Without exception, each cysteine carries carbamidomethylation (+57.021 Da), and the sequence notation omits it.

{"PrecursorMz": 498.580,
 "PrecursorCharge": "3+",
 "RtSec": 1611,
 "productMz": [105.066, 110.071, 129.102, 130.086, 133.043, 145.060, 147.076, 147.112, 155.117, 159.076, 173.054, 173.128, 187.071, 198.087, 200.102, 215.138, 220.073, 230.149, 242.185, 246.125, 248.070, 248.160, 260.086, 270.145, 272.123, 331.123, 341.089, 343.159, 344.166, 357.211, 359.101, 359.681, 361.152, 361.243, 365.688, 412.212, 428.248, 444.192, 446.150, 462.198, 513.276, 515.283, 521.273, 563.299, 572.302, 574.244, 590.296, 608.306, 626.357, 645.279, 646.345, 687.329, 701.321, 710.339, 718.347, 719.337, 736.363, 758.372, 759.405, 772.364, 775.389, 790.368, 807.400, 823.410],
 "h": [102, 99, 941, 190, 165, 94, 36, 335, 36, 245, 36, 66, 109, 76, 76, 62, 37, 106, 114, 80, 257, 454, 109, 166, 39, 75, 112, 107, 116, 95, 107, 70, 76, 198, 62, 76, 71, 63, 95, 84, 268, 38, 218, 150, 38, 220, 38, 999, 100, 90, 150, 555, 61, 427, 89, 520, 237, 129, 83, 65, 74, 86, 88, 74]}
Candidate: LKDASGDAQSCITK
Assignment confidence: very strong, 99%
Chemical formula: C60H104N18O24S | Monoisotopic mass: 1492.7192 Da | Share of listed intensity explained: 70% | Cleavages seen: 12 of 13 | Taxon: Mytilus edulis | Precursor neutral mass: 1492.718 Da
Fragment matches: 147.112 = y1 | 248.160 = y2 | 361.243 = y3 | 521.273 = y4 | 608.306 = y5 | 736.363 = y6 | 807.400 = y7 | 242.185 = b2 | 357.211 = b3 | 428.248 = b4 | 515.283 = b5 | 572.302 = b6 | 687.329 = b7 | 344.166 = b7²⁺ | 758.372 = b8 | 129.102 = y1-H2O | 130.086 = y1-NH3 | 230.149 = y2-H2O | 590.296 = y5-H2O | 718.347 = y6-H2O | 719.337 = y6-NH3 | 359.681 = y6-H2O²⁺ | 790.368 = y7-NH3 | 145.060 = SG internal | 159.076 = AS internal | 173.054 = GD internal | 187.071 = DA internal | 200.102 = AQ internal | 215.138 = IT internal | 220.073 = SC-CO internal | 248.070 = SC internal | 260.086 = SGD internal | 331.123 = DASG internal | 361.152 = SCI internal | 462.198 = SCIT internal | 133.043 = immonium C(cam)

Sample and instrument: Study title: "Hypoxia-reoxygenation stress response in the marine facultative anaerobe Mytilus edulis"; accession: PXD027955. Material from Mytilus edulis was analysed. Sample conditions: material: digestive gland mitochondria; extract: phosphoprotein enrichment; treatment: normoxic control. The digesting enzyme was trypsin. Spectrometer: Q Exactive.